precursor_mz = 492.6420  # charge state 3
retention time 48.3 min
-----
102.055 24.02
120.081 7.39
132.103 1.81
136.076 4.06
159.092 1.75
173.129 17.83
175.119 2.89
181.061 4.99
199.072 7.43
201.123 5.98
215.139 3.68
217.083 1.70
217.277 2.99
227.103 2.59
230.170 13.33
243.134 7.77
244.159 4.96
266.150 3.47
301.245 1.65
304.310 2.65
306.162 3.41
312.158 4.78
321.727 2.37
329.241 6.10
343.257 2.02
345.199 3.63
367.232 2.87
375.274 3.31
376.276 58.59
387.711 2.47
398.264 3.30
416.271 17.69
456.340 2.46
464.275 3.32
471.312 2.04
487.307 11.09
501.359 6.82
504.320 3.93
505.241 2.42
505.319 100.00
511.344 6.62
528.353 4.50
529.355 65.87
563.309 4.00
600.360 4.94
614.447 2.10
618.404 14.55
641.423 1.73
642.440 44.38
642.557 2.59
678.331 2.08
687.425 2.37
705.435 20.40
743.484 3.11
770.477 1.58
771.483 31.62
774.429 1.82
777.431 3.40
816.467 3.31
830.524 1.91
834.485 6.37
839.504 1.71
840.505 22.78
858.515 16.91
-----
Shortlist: {"(tmt)-VSILESLEK(tmt)": 0.99}
Chemical formula: C61[13C]8H120N12[15N]2O20 | Calculated mass: 1474.9012 Da | Precursor error: +2.0 ppm | Share of listed intensity explained: 84% | Bonds covered: 8 of 8 | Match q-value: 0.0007 | Protein's organism: Rattus norvegicus | Measured neutral mass: 1474.904 Da | Order not fixed by the main ion series: none
Ions assigned: y(2) = 505.319, b(3) = 529.355, y(1) = 376.276, b(4) = 642.440, b(5) = 771.483, E immonium = 102.055, b(6)-H2O = 840.505, y(4) = 705.435, internal-SI-CO = 173.129, b(2) = 416.271, b(6) = 858.515, y(3) = 618.404, cleaved tag = 230.170, y(2)-H2O = 487.307, internal-LE = 243.134, internal-ES-H2O = 199.072, a(3) = 501.359, b(3)-H2O = 511.344, y(5) = 834.485, b(1) = 329.241, internal-SI = 201.123, y(2)-H2O++ = 244.159, internal-LE-CO = 215.139, y(5)-H2O = 816.467, b(2)-H2O = 398.264, a(5) = 743.484, y(4)-H2O = 687.425, a(4) = 614.447, a(6) = 830.524, internal-ES = 217.083, a(1) = 301.245

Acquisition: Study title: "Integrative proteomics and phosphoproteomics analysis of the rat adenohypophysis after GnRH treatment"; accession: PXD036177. Source organism: Rattus norvegicus. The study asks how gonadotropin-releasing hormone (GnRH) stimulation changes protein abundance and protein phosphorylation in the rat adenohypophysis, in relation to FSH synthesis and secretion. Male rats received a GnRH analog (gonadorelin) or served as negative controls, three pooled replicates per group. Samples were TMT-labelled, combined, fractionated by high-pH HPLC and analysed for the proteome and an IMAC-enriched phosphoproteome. Sample conditions: material: adenohypophysis; multiplexed conditions: negative control and GnRH (gonadorelin) treated. Protein digestion was performed with trypsin. Note that the data were acquired on Q Exactive HF with HCD fragmentation.